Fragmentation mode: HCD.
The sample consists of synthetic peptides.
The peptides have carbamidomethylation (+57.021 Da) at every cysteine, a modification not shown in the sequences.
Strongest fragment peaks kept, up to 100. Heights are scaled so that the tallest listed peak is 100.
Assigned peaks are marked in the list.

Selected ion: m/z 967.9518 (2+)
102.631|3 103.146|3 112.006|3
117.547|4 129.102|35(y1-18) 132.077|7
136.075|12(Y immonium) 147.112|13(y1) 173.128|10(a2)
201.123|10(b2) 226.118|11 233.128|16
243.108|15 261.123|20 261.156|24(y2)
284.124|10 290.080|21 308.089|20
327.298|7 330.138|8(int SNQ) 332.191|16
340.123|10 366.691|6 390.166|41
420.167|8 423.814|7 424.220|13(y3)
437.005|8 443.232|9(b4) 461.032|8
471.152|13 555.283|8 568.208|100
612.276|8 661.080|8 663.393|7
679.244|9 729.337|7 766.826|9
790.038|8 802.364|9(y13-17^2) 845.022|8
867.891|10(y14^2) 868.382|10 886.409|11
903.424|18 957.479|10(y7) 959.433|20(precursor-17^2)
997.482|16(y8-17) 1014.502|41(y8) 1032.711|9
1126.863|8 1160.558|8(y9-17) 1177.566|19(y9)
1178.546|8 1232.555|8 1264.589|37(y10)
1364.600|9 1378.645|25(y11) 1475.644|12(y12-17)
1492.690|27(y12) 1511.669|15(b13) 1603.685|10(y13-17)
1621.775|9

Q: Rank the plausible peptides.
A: LSNQNNSYGTRFEYNK
ID confidence: very high

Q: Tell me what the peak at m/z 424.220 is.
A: m/z 424.220 corresponds to y3, i.e. the last 3 residues (YNK), charge 1+.

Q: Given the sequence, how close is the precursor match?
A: Referenced to the computed m/z of 967.9532, the error is -1.4 ppm.

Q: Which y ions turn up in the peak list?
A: y1, y2, y3, y7, y8, y9, y10, y11, y12 and y14.